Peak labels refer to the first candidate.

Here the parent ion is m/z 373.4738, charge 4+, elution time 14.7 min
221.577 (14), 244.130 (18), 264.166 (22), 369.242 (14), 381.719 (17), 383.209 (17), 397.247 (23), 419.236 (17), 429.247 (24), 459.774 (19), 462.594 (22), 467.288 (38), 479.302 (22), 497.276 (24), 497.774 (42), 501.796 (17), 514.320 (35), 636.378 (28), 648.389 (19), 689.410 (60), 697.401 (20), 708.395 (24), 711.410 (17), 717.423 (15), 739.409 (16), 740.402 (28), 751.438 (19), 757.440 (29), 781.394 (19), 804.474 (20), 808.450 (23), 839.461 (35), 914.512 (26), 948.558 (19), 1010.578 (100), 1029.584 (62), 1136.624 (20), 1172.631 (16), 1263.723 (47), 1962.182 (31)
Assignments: 757.440 y6 | 1010.578 y9 | 1263.723 y11 | 497.276 y4-NH3 | 739.409 y6-H2O | 740.402 y6-NH3 | 839.461 y7-NH3 | 717.423 b7-NH3 | 244.130 int. GVS
First choice: ARPRPGVSRPLER
Assignment confidence: 90%
Competing matches: nothing close
Molecular formula: C63H111N25O17
Calculated mass: 1489.8590 Da
Matched intensity: 29%
Bond coverage: 3 of 12
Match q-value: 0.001
Organism: Homo sapiens

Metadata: The sample material stems from Homo sapiens. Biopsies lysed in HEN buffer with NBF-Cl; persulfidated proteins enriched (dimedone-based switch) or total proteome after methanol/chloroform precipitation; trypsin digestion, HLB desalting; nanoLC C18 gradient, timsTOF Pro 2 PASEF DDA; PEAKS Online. Sample conditions: material: esophageal biopsy. Peptides were produced with trypsin as the protease. Instrument | timsTOF Pro 2.